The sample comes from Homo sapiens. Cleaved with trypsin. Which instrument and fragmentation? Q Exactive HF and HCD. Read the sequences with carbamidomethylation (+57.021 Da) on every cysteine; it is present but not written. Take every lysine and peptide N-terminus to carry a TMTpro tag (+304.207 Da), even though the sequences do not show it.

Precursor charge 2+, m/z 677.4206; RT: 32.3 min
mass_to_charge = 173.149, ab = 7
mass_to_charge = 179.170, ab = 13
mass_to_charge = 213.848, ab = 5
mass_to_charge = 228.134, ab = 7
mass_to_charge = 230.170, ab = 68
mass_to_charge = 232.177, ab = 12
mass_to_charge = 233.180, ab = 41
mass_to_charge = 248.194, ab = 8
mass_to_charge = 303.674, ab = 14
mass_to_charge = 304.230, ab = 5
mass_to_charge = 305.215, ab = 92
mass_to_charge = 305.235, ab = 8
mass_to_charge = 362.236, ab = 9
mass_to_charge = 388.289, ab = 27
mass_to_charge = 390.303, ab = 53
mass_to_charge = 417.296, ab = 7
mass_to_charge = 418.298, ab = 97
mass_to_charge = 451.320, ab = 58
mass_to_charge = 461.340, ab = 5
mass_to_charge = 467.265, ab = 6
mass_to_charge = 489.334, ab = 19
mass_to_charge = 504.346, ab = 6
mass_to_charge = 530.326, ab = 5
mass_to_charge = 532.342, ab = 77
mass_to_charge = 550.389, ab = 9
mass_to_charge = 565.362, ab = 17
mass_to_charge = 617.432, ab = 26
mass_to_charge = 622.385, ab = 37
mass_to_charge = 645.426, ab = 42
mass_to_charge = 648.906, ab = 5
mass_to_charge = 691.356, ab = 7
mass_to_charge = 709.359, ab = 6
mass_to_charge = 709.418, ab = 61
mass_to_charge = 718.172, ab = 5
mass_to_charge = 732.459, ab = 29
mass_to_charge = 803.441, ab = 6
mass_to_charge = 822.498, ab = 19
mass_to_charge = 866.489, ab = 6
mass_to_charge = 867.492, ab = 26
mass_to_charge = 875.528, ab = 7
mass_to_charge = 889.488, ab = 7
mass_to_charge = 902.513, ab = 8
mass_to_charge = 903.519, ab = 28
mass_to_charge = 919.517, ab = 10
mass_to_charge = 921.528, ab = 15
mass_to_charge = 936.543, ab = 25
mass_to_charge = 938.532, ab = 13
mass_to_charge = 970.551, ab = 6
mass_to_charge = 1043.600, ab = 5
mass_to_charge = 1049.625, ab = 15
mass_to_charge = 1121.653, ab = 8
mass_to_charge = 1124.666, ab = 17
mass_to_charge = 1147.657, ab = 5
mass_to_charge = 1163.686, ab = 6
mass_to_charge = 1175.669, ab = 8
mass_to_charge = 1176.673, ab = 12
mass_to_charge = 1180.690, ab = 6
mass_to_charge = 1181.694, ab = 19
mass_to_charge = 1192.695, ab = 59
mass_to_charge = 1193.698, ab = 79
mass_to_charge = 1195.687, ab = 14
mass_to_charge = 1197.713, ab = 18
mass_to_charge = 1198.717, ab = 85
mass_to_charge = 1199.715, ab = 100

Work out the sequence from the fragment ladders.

Neutral mass 1352.827 Da (precursor m/z 677.4206, 2+).

Take water plus a proton (19.018) as the start and read the y series from the C-terminus:
y1 451.320: +432.302 = K(+304.21)
y2 565.362: +114.042 = N
y3 622.385: +57.023 = G
y4 709.418: +87.033 = S
y5 822.498: +113.080 = L/I
y6 936.543: +114.045 = N
Final y -> MH+: 417.29 = L/I with the terminal +304.21

b series, read from the N-terminus, beginning at a proton (1.007):
b1 418.298: +417.291 = L/I with the terminal +304.21
b2 532.342: +114.044 = N
b3 645.426: +113.084 = L/I
b4 732.459: +87.033 = S
b6 903.519: +171.060 = maybe G + N; order not shown
Final b -> MH+ less water: 432.30 = K(+304.21)

It matches LNLSGNK, which is 1352.827 Da by calculation. These steps cannot tell L from I.

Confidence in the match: 0.99
Ion assignments: 305.22 -> whole tag, 390.30 -> a1+, 418.30 -> b1+, 451.32 -> y1+, 504.35 -> a2+, 532.34 -> b2+, 565.36 -> y2+, 617.43 -> a3+, 622.39 -> y3+, 645.43 -> b3+, 709.42 -> y4+, 732.46 -> b4+, 822.50 -> y5+, 875.53 -> a6+, 903.52 -> b6+, 919.52 -> y6-NH3+, 936.54 -> y6+